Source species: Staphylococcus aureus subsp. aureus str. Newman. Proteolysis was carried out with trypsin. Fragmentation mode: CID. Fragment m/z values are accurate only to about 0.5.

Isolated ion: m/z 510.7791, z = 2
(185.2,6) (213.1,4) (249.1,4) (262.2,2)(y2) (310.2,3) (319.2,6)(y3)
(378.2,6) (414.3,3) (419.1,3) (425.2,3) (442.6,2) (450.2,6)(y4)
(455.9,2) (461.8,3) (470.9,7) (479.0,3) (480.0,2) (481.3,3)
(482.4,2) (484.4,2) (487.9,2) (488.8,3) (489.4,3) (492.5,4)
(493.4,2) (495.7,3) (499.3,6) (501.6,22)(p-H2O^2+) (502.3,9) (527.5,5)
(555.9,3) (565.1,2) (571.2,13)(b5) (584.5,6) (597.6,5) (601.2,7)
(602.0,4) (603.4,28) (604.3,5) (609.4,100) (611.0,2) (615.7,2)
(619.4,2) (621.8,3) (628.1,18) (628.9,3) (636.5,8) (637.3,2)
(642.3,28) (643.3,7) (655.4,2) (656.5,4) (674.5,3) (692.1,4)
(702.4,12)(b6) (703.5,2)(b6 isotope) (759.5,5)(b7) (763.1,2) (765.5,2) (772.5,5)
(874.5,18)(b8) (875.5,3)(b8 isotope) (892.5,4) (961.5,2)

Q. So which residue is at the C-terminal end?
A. That is lysine (K).

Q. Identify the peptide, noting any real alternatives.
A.
1. RVTTLMGDK (prob. 0.98)

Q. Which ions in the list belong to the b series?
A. b5, b6, b7 and b8.

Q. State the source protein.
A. DNA topoisomerase 4 subunit B (parE, P0C1S7), residues 614 to 622; it is shared, with other genes numbering 4.

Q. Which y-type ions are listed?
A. y2, y3 and y4.